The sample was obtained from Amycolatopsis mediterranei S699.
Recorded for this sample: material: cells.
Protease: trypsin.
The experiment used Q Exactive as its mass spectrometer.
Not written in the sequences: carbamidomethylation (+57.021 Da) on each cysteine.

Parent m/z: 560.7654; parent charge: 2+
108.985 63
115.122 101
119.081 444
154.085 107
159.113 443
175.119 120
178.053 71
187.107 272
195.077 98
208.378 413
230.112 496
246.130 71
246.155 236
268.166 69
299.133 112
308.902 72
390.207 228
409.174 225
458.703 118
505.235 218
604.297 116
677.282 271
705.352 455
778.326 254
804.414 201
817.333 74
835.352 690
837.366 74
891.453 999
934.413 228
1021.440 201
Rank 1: VSVGTGDDGTGR
Match probability: 99%
Chemical formula: C43H73N15O20
Theoretical neutral mass: 1119.5156 Da
Precursor error: +0.6 ppm
Matched intensity: 45%
Species: Amycolatopsis mediterranei
Measured neutral mass: 1119.516 Da
Peaks accounted for:
159.113 → a2
175.119 → y1
187.107 → b2
268.166 → b3-H2O
390.207 → y4
409.174 → y9-H2O(2+)
458.703 → y10-H2O(2+)
505.235 → y5
677.282 → y7
778.326 → y8
817.333 → y9-H2O
835.352 → y9
934.413 → y10
1021.440 → y11